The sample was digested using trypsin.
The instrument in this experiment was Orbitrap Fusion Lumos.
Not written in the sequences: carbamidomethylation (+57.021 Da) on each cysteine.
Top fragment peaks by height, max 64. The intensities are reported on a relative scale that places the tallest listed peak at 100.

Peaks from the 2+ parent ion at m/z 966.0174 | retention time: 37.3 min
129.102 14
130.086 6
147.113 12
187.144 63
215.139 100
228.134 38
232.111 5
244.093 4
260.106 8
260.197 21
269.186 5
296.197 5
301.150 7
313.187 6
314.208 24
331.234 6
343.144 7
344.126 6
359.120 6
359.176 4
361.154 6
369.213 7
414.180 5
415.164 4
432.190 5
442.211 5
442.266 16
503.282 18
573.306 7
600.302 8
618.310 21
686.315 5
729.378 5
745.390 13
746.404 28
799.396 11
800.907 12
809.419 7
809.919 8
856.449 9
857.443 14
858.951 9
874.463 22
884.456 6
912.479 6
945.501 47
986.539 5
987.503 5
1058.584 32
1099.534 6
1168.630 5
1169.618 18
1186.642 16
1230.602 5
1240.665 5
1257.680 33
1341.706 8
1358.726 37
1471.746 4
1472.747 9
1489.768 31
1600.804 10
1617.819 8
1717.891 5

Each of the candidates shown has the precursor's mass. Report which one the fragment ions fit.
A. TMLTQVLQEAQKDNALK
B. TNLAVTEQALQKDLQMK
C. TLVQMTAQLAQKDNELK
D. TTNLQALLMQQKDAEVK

Option: C; peptide: TLVQMTAQLAQKDNELK. Number of matched b and y ions: 6 for A, 4 for B, 21 for C and 3 for D.

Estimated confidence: 0.99
What each peak is:
y(1)	147.113
y(2)	260.197
y(4)	503.282
y(5)	618.310
y(6)	746.404
y(7)	874.463
y(8)	945.501
y(9)	1058.584
y(10)	1186.642
y(11)	1257.680
y(12)	1358.726
y(13)	1489.768
y(14)	1617.819
y(14)++	809.419
y(15)++	858.951
b(2)	215.139
b(3)	314.208
b(4)	442.266
b(5)	573.306
b(7)	745.390
b(9)	986.539
y(1)-H2O	129.102
y(1)-NH3	130.086
y(5)-H2O	600.302
y(6)-NH3	729.378
y(7)-H2O	856.449
y(7)-NH3	857.443
y(10)-H2O	1168.630
y(10)-NH3	1169.618
y(12)-NH3	1341.706
y(13)-H2O	1471.746
y(13)-NH3	1472.747
y(14)-NH3	1600.804
y(14)-NH3++	800.907
b(3)-H2O	296.197
b(16)-NH3++	884.456
a(2)	187.144
int(VQ)	228.134
int(QM-CO)	232.111
int(NE)	244.093
int(QM)	260.106
int(TAQ)	301.150
int(AQL)	313.187
int(QMT-H2O)	343.144
int(DNE)	359.120
int(VQM)	359.176
int(QMT)	361.154
int(QMTA)	432.190
y(14)++ M+1	809.919